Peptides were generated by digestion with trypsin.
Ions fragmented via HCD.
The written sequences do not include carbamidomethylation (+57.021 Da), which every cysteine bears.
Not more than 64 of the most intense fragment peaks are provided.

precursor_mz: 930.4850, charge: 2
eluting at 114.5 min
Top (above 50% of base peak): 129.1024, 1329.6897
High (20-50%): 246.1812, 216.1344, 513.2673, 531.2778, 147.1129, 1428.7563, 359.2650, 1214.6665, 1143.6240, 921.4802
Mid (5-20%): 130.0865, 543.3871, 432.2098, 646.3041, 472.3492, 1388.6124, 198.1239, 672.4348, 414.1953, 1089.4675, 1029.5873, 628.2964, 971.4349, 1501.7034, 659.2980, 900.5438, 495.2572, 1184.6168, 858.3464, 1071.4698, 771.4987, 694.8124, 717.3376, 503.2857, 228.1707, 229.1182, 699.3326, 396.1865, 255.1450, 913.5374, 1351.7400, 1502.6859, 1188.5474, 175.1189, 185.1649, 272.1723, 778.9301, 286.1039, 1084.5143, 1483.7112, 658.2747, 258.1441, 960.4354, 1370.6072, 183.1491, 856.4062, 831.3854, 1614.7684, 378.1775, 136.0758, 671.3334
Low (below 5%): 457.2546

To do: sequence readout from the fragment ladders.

Neutral mass 1858.955 Da (precursor m/z 930.4850, 2+).

y series (read from the C-terminus; start 19.018, water plus a proton):
y1 147.1129: +128.0951 = K
y2 246.1812: +99.0683 = V
y3 359.2650: +113.0838 = L/I
y4 472.3492: +113.0842 = L/I
y5 543.3871: +71.0379 = A
y6 672.4348: +129.0477 = E
y7 771.4987: +99.0639 = V
y8 900.5438: +129.0451 = E
y9 1029.5873: +129.0435 = E
y10 1143.6240: +114.0367 = N
y11 1214.6665: +71.0425 = A
y12 1329.6897: +115.0232 = D
y13 1428.7563: +99.0666 = V
Subtracting the last y ion from MH+: 431.21 = an unread stretch

The b series is read from the N-terminus and starts from a proton (1.007):
b ion 432.2098: +431.2025 = an unread stretch
b ion 531.2778: +99.0680 = V
b ion 646.3041: +115.0263 = D
b ion 717.3376: +71.0335 = A
b ion 831.3854: +114.0478 = N
b ion 960.4354: +129.0500 = E
b ion 1089.4675: +129.0321 = E
b ion 1188.5474: +99.0799 = V
b ion 1388.6124: +200.0650 = a gap that could be A + E
b ion 1501.7034: +113.0910 = L/I
From the last b ion up to MH+ less water: 340.25 = an unread stretch

These singly charged ions give only part of the sequence: <gap 431.2025>VDANEEVEALLVK. Any L could be I.

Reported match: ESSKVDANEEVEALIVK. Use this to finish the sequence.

431.2025 = ESSK (calculated 431.202)
Peptide mass: 1858.952 Da (calculated).

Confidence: 0.99
Matched peaks:
y1-H2O	129.1024
y1-NH3	130.0865
y1	147.1129
int(SK-H2O)	198.1239
int(SK)	216.1344
y2-H2O	228.1707
int(EV)	229.1182
y2	246.1812
b3-H2O	286.1039
y3	359.2650
b4-H2O	414.1953
b4	432.2098
y4	472.3492
a5	503.2857
b5-H2O	513.2673
b5	531.2778
y5	543.3871
b6-H2O	628.2964
b6	646.3041
b12++	659.2980
y6	672.4348
b13++	694.8124
b7-H2O	699.3326
b7	717.3376
y7	771.4987
y14++	778.9301
b8	831.3854
y8	900.5438
parent-H2O++	921.4802
b9	960.4354
y9	1029.5873
b10-H2O	1071.4698
b10	1089.4675
y10	1143.6240
b11	1188.5474
y11	1214.6665
y12	1329.6897
b13-H2O	1370.6072
b13	1388.6124
y13	1428.7563
b14	1501.7034